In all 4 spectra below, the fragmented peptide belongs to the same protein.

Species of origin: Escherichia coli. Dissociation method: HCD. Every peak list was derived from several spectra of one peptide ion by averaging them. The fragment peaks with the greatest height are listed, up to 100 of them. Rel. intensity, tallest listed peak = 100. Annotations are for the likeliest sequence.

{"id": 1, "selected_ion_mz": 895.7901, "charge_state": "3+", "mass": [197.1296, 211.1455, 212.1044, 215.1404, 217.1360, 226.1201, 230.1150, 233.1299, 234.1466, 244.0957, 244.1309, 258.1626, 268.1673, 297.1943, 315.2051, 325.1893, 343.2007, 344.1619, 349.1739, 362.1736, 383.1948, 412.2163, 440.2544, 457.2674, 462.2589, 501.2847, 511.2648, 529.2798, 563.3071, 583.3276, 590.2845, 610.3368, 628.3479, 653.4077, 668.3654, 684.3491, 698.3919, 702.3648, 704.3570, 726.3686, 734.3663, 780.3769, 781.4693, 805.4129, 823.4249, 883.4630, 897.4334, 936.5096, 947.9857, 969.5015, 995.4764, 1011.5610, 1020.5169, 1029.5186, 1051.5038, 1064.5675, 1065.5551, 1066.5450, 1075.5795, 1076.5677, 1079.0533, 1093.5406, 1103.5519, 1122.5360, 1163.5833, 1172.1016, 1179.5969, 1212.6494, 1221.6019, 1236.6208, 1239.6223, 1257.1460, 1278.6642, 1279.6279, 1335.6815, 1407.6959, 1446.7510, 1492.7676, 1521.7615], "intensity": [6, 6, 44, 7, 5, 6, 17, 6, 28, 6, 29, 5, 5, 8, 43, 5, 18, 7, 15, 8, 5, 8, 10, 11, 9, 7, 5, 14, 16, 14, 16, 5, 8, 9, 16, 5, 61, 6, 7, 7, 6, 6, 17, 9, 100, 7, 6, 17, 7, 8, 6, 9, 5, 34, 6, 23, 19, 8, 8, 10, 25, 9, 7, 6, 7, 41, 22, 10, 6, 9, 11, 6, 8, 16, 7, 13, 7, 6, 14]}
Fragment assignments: 234.1466 (y2 +SK) | 349.1739 (y3 +D) | 462.2589 (y4 +I) | 563.3071 (y5 +T) | 726.3686 (y6 +Y) | 823.4249 (y7 +P) | 412.2163 (y7^2) | 936.5096 (y8 +L) | 1064.5675 (y10 +GA) | 1179.5969 (y11 +D) | 1278.6642 (y12 +V) | 1446.7510 (y14 +PA) | 805.4129 (y15^2 +Y) | 883.4630 (y16^2 +R) | 947.9857 (y17^2 +E) | 1029.5186 (y18^2 +Y) | 1079.0533 (y19^2 +V) | 1172.1016 (y20^2 +W) | 1257.1460 (y22^2 +GI) | 230.1150 (b3 +ATG) | 343.2007 (b4 +I) | 529.2798 (b5 +W) | 628.3479 (b6 +V) | 1076.5677 (b9 +YER) | 1239.6223 (b10 +Y) | 704.3570 (b12^2 +PA) | 1020.5169 (y18-H2O^2) | 1163.5833 (y20-NH3^2) | 212.1044 (b3-H2O) | 325.1893 (b4-H2O) | 511.2648 (b5-H2O) | 610.3368 (b6-H2O) | 1221.6019 (b10-H2O) | 1103.5519 (b20-H2O^2) | 315.2051 (a4) | 501.2847 (a5) | 197.1296 (internal-TI-H2O) | 211.1455 (internal-LP) | 215.1404 (internal-TI) | 244.0957 (internal-DGA) | 268.1673 (internal-PAV) | 344.1619 (internal-PYT-H2O) | 362.1736 (internal-PYT) | 383.1948 (internal-PAVD) | 590.2845 (internal-PYTID) | 1065.5551 (y10 isotope) | 1066.5450 (y10 2nd isotope)
Putative peptide: ATGIWVYERYPAVDGALPYTIDSK, probability 0.99

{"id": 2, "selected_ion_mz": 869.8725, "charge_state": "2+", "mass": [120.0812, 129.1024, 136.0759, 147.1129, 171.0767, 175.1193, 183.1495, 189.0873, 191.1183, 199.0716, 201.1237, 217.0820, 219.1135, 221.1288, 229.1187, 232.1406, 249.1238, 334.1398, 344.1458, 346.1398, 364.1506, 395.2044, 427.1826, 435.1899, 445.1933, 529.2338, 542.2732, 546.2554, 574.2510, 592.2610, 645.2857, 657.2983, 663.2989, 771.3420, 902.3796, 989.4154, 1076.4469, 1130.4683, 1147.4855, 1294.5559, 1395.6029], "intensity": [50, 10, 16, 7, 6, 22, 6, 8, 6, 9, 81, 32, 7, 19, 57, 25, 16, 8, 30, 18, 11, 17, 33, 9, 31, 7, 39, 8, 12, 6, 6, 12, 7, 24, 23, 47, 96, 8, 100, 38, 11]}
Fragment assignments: 175.1193 (y1 +R) | 232.1406 (y2 +G) | 395.2044 (y3 +Y) | 542.2732 (y4 +F) | 657.2983 (y5 +D) | 771.3420 (y6 +N) | 902.3796 (y7 +M) | 989.4154 (y8 +S) | 1076.4469 (y9 +S) | 1147.4855 (y10 +A) | 574.2510 (y10^2) | 1294.5559 (y11 +F) | 1395.6029 (y12 +T) | 229.1187 (b2 +DL) | 344.1458 (b3 +D) | 445.1933 (b4 +T) | 592.2610 (b5 +F) | 663.2989 (b6 +A) | 1130.4683 (y10-NH3) | 427.1826 (b4-H2O) | 645.2857 (b6-H2O) | 201.1237 (a2) | 189.0873 (internal-DT-CO) | 191.1183 (internal-FA-CO) | 199.0716 (internal-DT-H2O) | 217.0820 (internal-DT) | 219.1135 (internal-FA) | 221.1288 (internal-TF-CO) | 249.1238 (internal-TF) | 346.1398 (internal-DTF-H2O) | 364.1506 (internal-DTF) | 435.1899 (internal-DTFA) | 120.0812 (F immonium) | 136.0759 (Y immonium)
Putative peptide: DLDTFASSMNDFYGR, probability 0.99

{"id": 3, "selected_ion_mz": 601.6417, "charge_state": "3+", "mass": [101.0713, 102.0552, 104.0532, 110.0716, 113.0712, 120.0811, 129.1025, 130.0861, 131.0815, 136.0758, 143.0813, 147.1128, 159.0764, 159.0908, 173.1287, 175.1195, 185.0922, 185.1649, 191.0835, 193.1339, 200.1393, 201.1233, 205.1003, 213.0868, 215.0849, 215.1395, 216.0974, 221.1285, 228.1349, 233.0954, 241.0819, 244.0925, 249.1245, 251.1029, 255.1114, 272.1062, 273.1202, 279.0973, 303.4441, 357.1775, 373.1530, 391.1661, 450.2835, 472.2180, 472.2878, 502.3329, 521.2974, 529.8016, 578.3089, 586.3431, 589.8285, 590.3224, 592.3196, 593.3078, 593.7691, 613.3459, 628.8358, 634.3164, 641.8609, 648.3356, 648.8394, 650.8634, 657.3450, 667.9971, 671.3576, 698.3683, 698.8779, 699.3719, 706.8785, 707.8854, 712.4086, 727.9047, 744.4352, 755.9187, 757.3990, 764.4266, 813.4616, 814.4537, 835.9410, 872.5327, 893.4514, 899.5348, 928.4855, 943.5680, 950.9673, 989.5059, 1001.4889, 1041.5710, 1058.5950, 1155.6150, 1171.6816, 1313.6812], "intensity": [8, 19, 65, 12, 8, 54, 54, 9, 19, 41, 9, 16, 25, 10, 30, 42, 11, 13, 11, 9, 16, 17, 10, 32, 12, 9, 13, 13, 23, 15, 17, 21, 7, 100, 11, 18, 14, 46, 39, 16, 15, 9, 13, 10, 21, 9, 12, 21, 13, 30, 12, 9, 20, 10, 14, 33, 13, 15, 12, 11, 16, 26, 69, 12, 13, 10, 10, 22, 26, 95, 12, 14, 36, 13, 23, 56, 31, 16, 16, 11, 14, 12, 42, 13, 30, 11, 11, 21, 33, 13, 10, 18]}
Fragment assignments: 175.1195 (y1 +R) | 450.2835 (y3 +FK) | 613.3459 (y4 +Y) | 712.4086 (y5 +V) | 813.4616 (y6 +T) | 928.4855 (y7 +D) | 1041.5710 (y8 +L) | 521.2974 (y8^2) | 1155.6150 (y9 +N) | 578.3089 (y9^2) | 628.8358 (y10^2 +T) | 1313.6812 (y11 +G) | 657.3450 (y11^2) | 706.8785 (y12^2 +V) | 757.3990 (y13^2 +T) | 159.0764 (b2 +AS) | 391.1661 (b4 +MT) | 648.3356 (y11-H2O^2) | 648.8394 (y11-NH3^2) | 698.3683 (y12-NH3^2) | 272.1062 (b3-H2O) | 373.1530 (b4-H2O) | 472.2180 (b5-H2O) | 131.0815 (a2) | 255.1114 (internal-GTN-H2O) | 273.1202 (internal-GTN) | 104.0532 (M immonium) | 120.0811 (F immonium) | 136.0758 (Y immonium) | 698.8779 (y12-NH3^2 isotope) | 814.4537 (y6 isotope)
Putative peptide: ASMTVGTNLDTVYFKR, probability 0.99

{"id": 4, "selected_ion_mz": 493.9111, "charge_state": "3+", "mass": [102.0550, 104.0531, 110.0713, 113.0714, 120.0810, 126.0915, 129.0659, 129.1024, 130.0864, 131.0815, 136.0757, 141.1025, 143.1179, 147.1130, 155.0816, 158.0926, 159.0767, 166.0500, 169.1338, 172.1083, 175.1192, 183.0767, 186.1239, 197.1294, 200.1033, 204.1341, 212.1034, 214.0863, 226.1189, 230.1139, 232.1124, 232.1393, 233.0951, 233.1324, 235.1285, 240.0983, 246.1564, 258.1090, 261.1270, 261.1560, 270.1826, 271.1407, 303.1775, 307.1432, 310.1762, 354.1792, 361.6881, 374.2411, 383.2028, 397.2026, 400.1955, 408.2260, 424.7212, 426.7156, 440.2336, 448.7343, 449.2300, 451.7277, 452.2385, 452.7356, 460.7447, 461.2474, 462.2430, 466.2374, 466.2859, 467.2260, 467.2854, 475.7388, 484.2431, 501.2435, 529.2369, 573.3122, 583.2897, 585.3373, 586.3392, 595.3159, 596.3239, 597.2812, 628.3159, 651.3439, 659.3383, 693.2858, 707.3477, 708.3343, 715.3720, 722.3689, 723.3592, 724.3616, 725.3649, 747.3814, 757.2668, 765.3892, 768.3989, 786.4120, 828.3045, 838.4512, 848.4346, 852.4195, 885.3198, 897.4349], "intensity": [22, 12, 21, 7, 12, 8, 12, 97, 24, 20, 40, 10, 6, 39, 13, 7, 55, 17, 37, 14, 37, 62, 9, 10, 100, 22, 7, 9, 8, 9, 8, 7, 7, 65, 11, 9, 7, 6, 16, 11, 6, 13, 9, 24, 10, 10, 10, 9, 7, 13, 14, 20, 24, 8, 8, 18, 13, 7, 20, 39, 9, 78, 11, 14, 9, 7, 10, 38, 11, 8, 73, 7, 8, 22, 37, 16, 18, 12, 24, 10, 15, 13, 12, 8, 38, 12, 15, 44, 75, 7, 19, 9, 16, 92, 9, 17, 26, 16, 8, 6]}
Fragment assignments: 147.1130 (y1 +K) | 204.1341 (y2 +G) | 261.1560 (y3 +G) | 131.0815 (y3^2) | 408.2260 (y4 +F) | 651.3439 (y6 +DK) | 765.3892 (y7 +N) | 383.2028 (y7^2) | 852.4195 (y8 +S) | 426.7156 (y8^2) | 400.1955 (b4) | 529.2369 (b5 +E) | 628.3159 (b6 +V) | 129.1024 (y1-H2O) | 130.0864 (y1-NH3) | 186.1239 (y2-H2O) | 747.3814 (y7-H2O) | 501.2435 (a5) | 102.0550 (E immonium) | 120.0810 (F immonium)
Putative peptide: ARGDEVSNDKFGGK, probability 0.99

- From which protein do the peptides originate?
  Putative lipoprotein AcfD homolog (yghJ, P0CK95).